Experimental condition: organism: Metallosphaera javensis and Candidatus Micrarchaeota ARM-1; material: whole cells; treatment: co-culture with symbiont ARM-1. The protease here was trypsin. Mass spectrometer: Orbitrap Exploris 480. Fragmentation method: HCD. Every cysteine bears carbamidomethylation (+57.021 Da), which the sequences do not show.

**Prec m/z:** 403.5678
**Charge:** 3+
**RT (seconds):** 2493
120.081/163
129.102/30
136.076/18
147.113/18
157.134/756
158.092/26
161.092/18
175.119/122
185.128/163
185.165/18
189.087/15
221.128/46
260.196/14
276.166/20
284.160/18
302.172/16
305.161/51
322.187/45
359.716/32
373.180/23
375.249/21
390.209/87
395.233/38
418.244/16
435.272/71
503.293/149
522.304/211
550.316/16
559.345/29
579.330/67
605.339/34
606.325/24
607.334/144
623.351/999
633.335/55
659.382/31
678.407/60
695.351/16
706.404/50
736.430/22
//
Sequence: RVFFGVLNTR [99%]
PTMs: none | Molecular formula: C56H89N17O13 | Monoisotopic mass: 1207.6826 Da | Error: -0.8 ppm | Observed mass: 1207.682 Da | Residues the ladder does not order: R1-F4
Labelled peaks: y1 (175.119), y2 (276.166), y3 (390.209), y4 (503.293), y6 (659.382), b4 (550.316), b5 (607.334), b6 (706.404), y1-NH3 (158.092), y3-NH3 (373.180), b2-NH3(2+) (120.081), a3 (375.249), a6 (678.407)